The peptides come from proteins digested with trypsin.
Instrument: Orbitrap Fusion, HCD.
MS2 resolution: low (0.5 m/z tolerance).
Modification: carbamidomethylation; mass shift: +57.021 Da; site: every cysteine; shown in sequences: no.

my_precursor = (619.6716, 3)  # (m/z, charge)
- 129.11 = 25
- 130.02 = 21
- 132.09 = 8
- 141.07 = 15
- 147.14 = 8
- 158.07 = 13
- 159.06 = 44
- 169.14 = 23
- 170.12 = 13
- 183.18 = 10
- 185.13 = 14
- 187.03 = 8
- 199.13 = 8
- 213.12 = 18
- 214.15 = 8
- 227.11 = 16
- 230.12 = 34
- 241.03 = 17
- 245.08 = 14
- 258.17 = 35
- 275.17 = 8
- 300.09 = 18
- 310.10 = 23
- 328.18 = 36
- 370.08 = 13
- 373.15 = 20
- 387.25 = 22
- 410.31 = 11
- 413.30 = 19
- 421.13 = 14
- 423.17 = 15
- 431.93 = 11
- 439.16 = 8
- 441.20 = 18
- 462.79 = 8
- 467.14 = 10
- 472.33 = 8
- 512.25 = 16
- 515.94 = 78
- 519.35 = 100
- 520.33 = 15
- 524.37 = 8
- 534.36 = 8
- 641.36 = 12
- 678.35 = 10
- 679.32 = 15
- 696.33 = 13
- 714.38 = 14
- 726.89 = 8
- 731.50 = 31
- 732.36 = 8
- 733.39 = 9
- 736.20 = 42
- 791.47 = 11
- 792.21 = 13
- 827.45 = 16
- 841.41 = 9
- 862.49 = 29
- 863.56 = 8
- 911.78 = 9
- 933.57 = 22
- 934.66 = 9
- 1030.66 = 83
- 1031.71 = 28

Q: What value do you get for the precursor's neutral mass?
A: 1855.993 Da, which is the difference m/z − 1.00728 multiplied by 3.

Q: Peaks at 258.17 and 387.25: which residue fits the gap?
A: The residue mass of glutamate (E) is 129.04, which matches the gap of 129.08.

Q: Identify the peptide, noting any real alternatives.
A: WAEPETLPAMIVPFKK (0.99)

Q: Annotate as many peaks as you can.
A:
  129.11 y1-H2O
  147.14 y1
  159.06 imm W
  230.12 a2
  258.17 b2
  275.17 y2
  387.25 b3
  431.93 y7 2+
  462.79 b8 2+
  515.94 y9 2+
  519.35 y4
  520.33 y4 isotope
  696.33 b6-H2O
  714.38 b6
  726.89 y13-H2O 2+
  731.50 y6
  732.36 y6 isotope
  736.20 y13 2+
  792.21 b14 2+ or y14-NH3 2+
  827.45 b7
  862.49 y7
  863.56 y7 isotope
  933.57 y8
  934.66 y8 isotope
  1030.66 y9
  1031.71 y9 isotope

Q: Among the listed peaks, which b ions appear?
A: b2, b3, b6, b7 and b8.

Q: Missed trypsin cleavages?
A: Yes, 1; the enzyme did not cut after K15.

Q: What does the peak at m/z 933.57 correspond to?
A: m/z 933.57 is identified as y8, representing the last 8 residues (AMIVPFKK), charge 1+.